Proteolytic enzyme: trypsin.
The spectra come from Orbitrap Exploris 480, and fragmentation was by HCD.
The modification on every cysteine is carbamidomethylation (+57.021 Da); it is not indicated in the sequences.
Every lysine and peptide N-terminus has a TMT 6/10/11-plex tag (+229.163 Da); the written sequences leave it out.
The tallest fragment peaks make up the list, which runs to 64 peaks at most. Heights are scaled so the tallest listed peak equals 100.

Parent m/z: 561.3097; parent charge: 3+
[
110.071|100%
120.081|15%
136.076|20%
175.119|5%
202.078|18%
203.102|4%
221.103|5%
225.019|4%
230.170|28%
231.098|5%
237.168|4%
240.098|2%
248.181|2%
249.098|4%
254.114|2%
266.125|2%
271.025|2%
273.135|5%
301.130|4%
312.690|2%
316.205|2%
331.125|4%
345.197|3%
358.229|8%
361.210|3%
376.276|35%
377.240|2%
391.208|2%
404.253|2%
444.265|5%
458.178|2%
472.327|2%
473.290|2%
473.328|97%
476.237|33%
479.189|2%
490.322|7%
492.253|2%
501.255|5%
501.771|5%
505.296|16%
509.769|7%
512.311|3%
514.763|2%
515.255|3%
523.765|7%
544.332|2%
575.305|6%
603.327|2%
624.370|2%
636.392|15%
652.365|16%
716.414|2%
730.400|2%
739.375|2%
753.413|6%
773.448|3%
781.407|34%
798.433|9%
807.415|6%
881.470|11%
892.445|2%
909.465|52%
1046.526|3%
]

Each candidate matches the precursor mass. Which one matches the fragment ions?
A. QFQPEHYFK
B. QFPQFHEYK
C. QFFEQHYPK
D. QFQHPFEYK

(C)

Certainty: 0.99
What each peak is:
376.276 y1
473.328 y2
237.168 y2++
636.392 y3
773.448 y4
358.229 b1
505.296 b2
652.365 b3
781.407 b4
909.465 b5
1046.526 b6
523.765 b6++
892.445 b5-NH3
514.763 b6-H2O++
515.255 b6-NH3++
624.370 a3
753.413 a4
881.470 a5
266.125 QH internal
273.135 HY-CO internal
301.130 HY internal
110.071 imm(H)
120.081 imm(F)
136.076 imm(Y)
230.170 tag ion